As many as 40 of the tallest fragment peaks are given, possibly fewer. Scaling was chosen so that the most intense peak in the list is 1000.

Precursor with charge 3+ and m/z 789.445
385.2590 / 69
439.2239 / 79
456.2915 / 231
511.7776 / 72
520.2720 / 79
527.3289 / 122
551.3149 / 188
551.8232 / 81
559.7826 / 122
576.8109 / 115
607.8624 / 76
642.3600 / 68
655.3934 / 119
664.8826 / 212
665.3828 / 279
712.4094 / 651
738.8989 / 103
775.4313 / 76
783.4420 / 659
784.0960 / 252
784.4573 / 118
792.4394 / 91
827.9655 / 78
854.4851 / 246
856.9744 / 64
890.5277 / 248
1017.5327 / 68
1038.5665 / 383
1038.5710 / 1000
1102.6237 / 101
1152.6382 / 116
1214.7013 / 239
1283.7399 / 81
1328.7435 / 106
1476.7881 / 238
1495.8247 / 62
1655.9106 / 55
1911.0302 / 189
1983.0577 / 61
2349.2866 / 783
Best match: VVIWLHAAPNLNPSAAGQAAPLR
ID confidence: almost certain
Close rivals: nothing close
Modifications: none
Formula: C108H172N32O28
Backbone bonds with an ion: 11 of 22
Precursor neutral mass: 2365.313 Da
Residues the ladder does not order: V1-A8, P9-N10, P13-S14, P21-R23
Interpreted peaks: y3+ = 385.2590, y4+ = 456.2915, y5+ = 527.3289, b10++ = 551.3149, y12++ = 576.8109, b11++ = 607.8624, y6+ = 655.3934, b12++ = 664.8826, b12++ isotope = 665.3828, y7+ = 712.4094, y15++ = 738.8989, y8+ = 783.4420, b15++ = 792.4394, b16++ = 827.9655, y9+ = 854.4851, b8+ = 890.5277, y11+ = 1038.5710, b11+ = 1214.7013, b12+ = 1328.7435, y15+ = 1476.7881, b14-NH3+ = 1495.8247, b19+ = 1911.0302

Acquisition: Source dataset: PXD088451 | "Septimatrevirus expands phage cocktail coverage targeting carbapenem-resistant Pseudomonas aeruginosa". Enzyme: trypsin. For these measurements the instrument was timsTOF HT.